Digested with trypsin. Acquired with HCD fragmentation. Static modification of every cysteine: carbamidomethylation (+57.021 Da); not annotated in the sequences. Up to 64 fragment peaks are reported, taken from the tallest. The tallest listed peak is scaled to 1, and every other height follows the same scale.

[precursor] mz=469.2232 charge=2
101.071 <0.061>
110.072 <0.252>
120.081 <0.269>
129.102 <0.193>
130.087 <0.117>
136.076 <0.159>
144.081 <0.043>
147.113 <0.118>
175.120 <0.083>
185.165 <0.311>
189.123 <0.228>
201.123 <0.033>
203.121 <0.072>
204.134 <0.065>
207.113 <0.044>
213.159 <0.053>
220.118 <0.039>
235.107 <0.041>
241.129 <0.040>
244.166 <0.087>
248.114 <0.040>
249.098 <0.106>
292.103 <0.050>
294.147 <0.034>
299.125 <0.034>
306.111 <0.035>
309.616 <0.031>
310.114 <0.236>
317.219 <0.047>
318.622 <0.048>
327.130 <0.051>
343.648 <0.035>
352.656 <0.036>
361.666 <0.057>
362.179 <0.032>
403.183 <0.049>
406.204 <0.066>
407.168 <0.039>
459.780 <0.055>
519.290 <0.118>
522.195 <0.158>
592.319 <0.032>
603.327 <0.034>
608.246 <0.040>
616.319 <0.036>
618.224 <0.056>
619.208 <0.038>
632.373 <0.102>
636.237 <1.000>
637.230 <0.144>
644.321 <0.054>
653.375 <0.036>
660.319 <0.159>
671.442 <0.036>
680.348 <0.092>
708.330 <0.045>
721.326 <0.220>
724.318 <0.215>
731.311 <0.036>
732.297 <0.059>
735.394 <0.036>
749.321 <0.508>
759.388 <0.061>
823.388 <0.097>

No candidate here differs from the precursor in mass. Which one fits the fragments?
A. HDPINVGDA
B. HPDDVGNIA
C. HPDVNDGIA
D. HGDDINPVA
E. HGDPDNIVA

The answer is E, HGDPDNIVA.

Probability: 0.99
Explained peaks: 110.072: immonium H; 185.165: int. IV-28; 189.123: y2; 213.159: int. IV; 292.103: b3-18; 309.616: b6-18^2; 310.114: b3; 318.622: b6^2; 327.130: int. PDN; 407.168: b4; 522.195: b5; 608.246: a6; 618.224: b6-18; 619.208: b6-17; 636.237: b6; 721.326: a7; 731.311: b7-18; 732.297: b7-17; 749.321: b7